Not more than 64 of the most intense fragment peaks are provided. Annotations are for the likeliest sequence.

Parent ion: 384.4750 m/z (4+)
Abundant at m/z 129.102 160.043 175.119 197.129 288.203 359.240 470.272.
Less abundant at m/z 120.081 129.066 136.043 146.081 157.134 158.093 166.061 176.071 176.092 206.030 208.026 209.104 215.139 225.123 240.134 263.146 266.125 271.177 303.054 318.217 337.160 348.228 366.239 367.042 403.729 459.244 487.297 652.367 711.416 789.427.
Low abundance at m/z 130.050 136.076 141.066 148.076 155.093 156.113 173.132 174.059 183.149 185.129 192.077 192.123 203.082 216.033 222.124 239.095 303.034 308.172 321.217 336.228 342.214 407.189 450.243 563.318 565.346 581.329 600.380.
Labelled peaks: 175.119 [y1]; 359.240 [y3]; 470.272 [y4-NH3]; 288.203 [y2]; 789.427 [b7-H2O]; 209.104 [AH internal]; 158.093 [y1-NH3]; 157.134 [AL-CO internal]; 215.139 [a2]; 337.160 [AHQ internal]; 225.123 [b2-H2O]; 711.416 [y6-NH3]; 487.297 [y4]; 271.177 [y2-NH3]; 652.367 [b6-H2O]; 266.125 [HQ internal]; 459.244 [b8-H2O++]; 581.329 [b5-H2O]; 308.172 [VAH internal]; 600.380 [y5]; 185.129 [AL internal]; 450.243 [AHQL internal]; 342.214 [y3-NH3]
Matches:
1. ELEKVAHQLQALR (confidence 0.90)
Chemical formula: C67H115N21O20
Calculated mass: 1533.8627 Da
Mass error: +5.3 ppm
Share of listed intensity explained: 49%
Backbone bonds with an ion: 5 of 12
Source protein: Chromogranin-A (CHGA, P10645)
Position in protein: 443-455
Organism: Homo sapiens
Neutral mass: 1533.871 Da
Peptide ends: one end was not made by the enzyme

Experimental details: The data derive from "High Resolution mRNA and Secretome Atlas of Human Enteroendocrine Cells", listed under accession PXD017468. The sample under study is from Homo sapiens. Sample conditions: material: organoid conditioned medium; treatment: forskolin; dose: 10 µM; time: 24 h secretion after 5 days differentiation; extract: 10 kDa filtrate, endogenous peptides. The proteins had been digested by trypsin. These are HCD spectra acquired on Q Exactive HF.